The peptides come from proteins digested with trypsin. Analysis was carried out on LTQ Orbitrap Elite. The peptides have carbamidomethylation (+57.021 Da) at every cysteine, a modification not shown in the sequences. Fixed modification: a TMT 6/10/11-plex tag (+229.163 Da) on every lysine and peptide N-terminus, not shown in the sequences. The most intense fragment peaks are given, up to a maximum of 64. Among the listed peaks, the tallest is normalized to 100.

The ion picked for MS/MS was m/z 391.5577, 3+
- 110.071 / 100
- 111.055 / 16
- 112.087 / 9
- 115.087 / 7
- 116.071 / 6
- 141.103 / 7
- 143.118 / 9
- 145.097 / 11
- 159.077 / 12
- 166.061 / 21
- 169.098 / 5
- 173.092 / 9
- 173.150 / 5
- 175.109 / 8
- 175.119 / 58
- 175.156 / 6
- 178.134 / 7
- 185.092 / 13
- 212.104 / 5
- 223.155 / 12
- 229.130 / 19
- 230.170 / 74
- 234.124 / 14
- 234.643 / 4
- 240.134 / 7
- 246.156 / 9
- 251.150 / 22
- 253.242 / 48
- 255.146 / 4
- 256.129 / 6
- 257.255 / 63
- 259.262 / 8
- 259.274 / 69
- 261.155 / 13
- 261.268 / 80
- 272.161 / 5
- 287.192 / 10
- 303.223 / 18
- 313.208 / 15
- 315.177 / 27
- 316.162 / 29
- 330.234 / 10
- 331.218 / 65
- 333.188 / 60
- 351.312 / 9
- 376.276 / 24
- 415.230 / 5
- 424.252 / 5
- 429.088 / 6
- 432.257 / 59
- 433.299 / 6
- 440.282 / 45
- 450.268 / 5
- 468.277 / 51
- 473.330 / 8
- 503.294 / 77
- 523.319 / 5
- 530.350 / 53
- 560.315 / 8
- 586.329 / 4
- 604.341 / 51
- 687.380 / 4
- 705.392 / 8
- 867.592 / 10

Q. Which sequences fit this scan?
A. THTTAVSAR
Certainty: 0.99

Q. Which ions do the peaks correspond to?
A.
- 175.119: y1
- 246.156: y2
- 333.188: y3
- 432.257: y4
- 503.294: y5
- 604.341: y6
- 705.392: y7
- 331.218: b1
- 468.277: b2
- 234.643: b2²⁺
- 229.130: y2-NH3
- 315.177: y3-H2O
- 316.162: y3-NH3
- 415.230: y4-NH3
- 586.329: y6-H2O
- 687.380: y7-H2O
- 450.268: b2-H2O
- 303.223: a1
- 440.282: a2
- 145.097: int. TA-CO
- 159.077: int. SA
- 173.092: int. TA
- 272.161: int. TAV
- 110.071: imm. H
- 112.087: imm. R-NH3
- 230.170: intact tag

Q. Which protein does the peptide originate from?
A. phenylalanine--tRNA ligase (MGAL_10B027960, A0A8B6EBF2), residues 322 to 330.

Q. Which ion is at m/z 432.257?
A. The identity of the m/z 432.257 peak is y4: the last 4 residues (VSAR), charge 1+.

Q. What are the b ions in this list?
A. b1 and b2.

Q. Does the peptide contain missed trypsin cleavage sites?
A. None were missed.